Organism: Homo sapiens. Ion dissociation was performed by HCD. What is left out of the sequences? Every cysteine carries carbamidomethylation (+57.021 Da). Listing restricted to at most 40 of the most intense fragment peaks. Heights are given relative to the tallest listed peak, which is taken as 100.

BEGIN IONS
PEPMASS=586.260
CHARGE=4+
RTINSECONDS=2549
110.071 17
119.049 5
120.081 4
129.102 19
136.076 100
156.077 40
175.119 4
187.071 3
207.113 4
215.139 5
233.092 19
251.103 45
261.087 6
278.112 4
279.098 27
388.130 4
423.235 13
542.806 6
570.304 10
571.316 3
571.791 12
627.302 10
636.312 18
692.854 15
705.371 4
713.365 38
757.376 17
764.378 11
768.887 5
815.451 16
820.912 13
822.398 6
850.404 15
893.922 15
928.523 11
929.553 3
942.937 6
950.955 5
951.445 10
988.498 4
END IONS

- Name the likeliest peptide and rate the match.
  YDYNSGEELESYKGHFGPIH
Certainty: probable, 90%

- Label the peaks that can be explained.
  110.071 (Imm-H), 120.081 (Imm-F), 136.076 (Imm-Y), 156.077 (y(1)), 187.071 (internal-GE), 251.103 (a(2)), 261.087 (b(2)-H2O), 278.112 (internal-YN), 279.098 (b(2)), 423.235 (y(4)), 570.304 (y(5)), 571.791 (y(10)++), 627.302 (y(11)-H2O++), 636.312 (y(11)++), 692.854 (y(12)++), 757.376 (y(13)++), 764.378 (y(7)), 850.404 (y(15)++), 893.922 (y(16)++)

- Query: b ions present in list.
  b2.

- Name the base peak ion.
  That's Imm-Y at m/z 136.076, in other words the immonium ion of tyrosine.

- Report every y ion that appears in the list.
  y1, y4, y5, y7, y10, y11, y12, y13, y15 and y16.